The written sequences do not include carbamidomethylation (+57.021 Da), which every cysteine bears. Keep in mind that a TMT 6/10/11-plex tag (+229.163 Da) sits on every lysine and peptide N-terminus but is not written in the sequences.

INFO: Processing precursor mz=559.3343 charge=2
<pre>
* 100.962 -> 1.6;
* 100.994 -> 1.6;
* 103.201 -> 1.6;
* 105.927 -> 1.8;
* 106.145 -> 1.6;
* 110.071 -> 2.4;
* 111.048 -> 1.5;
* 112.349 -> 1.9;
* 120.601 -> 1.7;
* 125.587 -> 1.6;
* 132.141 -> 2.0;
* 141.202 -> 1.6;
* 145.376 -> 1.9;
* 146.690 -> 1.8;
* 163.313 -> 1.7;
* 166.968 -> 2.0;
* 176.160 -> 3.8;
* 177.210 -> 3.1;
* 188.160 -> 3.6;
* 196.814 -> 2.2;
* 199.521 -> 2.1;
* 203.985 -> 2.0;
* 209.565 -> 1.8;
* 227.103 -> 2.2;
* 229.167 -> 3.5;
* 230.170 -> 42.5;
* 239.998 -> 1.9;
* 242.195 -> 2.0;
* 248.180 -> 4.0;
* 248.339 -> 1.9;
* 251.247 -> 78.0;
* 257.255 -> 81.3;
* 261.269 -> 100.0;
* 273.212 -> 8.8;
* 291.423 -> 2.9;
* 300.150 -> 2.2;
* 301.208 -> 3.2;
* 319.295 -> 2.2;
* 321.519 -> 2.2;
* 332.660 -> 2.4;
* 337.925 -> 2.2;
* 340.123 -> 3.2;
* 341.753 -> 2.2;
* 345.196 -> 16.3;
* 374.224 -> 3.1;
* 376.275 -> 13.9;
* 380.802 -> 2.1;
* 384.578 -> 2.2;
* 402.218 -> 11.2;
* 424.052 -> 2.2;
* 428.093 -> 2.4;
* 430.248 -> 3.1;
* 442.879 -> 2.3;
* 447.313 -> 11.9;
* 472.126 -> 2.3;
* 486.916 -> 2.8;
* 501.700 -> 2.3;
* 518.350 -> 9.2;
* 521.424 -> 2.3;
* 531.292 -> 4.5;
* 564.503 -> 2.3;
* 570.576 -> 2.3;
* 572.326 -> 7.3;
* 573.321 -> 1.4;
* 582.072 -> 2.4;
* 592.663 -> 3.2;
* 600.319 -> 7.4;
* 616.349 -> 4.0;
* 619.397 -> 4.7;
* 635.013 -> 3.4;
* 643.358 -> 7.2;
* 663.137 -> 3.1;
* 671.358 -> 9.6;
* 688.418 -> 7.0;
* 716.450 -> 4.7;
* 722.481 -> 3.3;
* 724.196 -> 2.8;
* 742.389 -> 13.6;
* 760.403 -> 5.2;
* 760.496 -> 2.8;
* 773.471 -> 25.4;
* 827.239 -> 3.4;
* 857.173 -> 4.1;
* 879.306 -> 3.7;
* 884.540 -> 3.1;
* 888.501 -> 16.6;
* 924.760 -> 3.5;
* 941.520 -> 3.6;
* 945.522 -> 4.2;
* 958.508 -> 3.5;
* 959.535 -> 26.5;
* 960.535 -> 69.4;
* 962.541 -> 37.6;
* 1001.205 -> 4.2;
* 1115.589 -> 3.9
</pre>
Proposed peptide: DGPTAAK
Chance of being right: 0.99
Formula: C43[13C]8H86N10[15N]2O15
Calculated mass: 1116.6545 Da
Precursor error: -0.4 ppm
Matched intensity: 24%
Backbone bonds with an ion: 6 of 6
Protein match: PARP-type domain-containing protein (MGAL_10B084903, A0A8B6FDX7)
Organism: Mytilus galloprovincialis
Observed mass: 1116.654 Da
Order not shown by the fragments: none
Fragment annotation:
| m/z | ion |
|---|---|
| 230.170 | tag ion |
| 345.196 | b1+ |
| 374.224 | a2+ |
| 376.275 | y1+ |
| 402.218 | b2+ |
| 447.313 | y2+ |
| 518.350 | y3+ |
| 572.326 | a4+ |
| 600.319 | b4+ |
| 619.397 | y4+ |
| 643.358 | a5+ |
| 671.358 | b5+ |
| 716.450 | y5+ |
| 742.389 | b6+ |
| 773.471 | y6+ |

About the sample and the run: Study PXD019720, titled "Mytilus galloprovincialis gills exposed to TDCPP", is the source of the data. Sample from Mytilus galloprovincialis. The sample: run type: fraction series; material: gills; mixed conditions: control, solvent control (acetone) and TDCPP 10 µg/L at 7 and 28 days; extract: high pH reversed-phase peptide fraction; fraction: fraction 3. Protease for the digest: trypsin. Note that the instrument was LTQ Orbitrap Elite.